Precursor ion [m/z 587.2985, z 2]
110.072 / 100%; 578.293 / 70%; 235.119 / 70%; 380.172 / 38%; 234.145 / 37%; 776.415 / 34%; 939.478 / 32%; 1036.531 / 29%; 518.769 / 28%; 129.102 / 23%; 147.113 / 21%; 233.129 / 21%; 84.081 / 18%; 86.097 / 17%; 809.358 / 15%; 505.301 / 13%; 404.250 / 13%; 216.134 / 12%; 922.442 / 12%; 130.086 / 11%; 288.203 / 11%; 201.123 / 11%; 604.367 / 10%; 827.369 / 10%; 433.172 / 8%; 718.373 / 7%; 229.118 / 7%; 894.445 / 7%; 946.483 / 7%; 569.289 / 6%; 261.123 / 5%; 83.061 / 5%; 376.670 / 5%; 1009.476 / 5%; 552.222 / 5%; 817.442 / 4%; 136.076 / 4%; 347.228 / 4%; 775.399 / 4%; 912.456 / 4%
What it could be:
1. HPYGDVTGLSK: 0.99
Modifications: none
Molecular formula: C52H80N14O17
Theoretical neutral mass: 1172.5826 Da
Precursor error: -0.1 ppm
Cleavages seen: 9 of 10
Protein match: Uncharacterized protein (PBR_1730, D8DW09)
Protein positions: 457-467
Neutral mass: 1172.582 Da
Residues whose order the peaks leave open: G4-D5
Peaks accounted for:
Imm-H: 110.072
precursor-H2O^2: 578.293
b(2): 235.119
b(3)-H2O: 380.172
y(2): 234.145
y(8): 776.415
y(9): 939.478
y(10): 1036.531
y(10)^2: 518.769
y(1)-H2O: 129.102
y(1): 147.113
internal PY-CO: 233.129
Imm-K-NH3: 84.081
Imm-L/I: 86.097
b(8)-H2O: 809.358
y(5): 505.301
y(4): 404.250
y(2)-H2O: 216.134
b(9)-H2O: 922.442
y(1)-NH3: 130.086
internal VT: 201.123
y(6): 604.367
b(8): 827.369
internal PYGD: 433.172
internal PY: 261.123
b(7)-H2O^2: 376.670
b(10)-H2O: 1009.476
b(5)-H2O: 552.222
Imm-Y: 136.076
y(3): 347.228

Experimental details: Species: Segatella baroniae B14. Cleavage enzyme: trypsin. These are HCD spectra acquired on Q Exactive HF.